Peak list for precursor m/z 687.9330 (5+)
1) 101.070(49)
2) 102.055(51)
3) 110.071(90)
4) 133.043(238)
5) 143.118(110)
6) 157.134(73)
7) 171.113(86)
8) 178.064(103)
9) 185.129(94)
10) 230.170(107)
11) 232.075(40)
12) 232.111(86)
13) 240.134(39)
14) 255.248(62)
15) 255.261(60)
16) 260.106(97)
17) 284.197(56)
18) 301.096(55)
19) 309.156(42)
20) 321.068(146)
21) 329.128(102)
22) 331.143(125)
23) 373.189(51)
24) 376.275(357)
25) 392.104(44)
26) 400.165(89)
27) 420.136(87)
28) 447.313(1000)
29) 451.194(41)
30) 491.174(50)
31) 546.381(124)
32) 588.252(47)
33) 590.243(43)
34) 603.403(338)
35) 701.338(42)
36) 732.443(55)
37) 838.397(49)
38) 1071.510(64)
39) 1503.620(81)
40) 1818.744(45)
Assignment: VAC(cam)C(cam)VIALADPTHDHLHSFNSDDQEGVAK(tmt) (high)
Modified residues: carbamidomethylation on C3, carbamidomethylation on C4 and a TMT 6/10/11-plex tag on K29 | Mass error: +2.9 ppm | Matched intensity: 83% | Bonds covered: 9 of 28 | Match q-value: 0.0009 | Order not shown by the fragments: V1-A2, I6-Q24
Explained peaks: 447.313 y2+ | 376.275 y1+ | 603.403 y4+ | 133.043 immonium C(cam) | 321.068 internal C(cam)C(cam) | 331.143 b3+ | 546.381 y3+ | 143.118 a2+ | 230.170 tag ion | 260.106 internal C(cam)V | 185.129 internal IA | 110.071 immonium H | 420.136 internal C(cam)C(cam)V | 171.113 b2+ | 232.111 internal C(cam)V-CO | 157.134 internal IA-CO | 284.197 internal VIA | 732.443 y5+ | 102.055 immonium E | 373.189 internal C(cam)VI | 491.174 b4+ | 101.070 immonium Q | 588.252 internal PTHDH | 392.104 internal AC(cam)C(cam) | 590.243 b5+ | 701.338 internal PTHDHL | 451.194 internal DPTH | 232.075 internal AC(cam)

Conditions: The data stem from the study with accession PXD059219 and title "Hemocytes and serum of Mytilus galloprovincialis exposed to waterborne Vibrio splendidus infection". The sample was prepared from Mytilus galloprovincialis. Hemolymph pools centrifuged into hemocytes and serum; urea/thiourea/CHAPS lysis, acetone precipitation, TCEP/IAA, trypsin digestion; TMT-10plex labelling (5 control, 5 infected), high-pH reversed-phase fractionation into 8 fractions; nanoLC-MS/MS on LTQ-Orbitrap Elite. The proteins were cleaved with trypsin. Acquisition was done on LTQ Orbitrap Elite.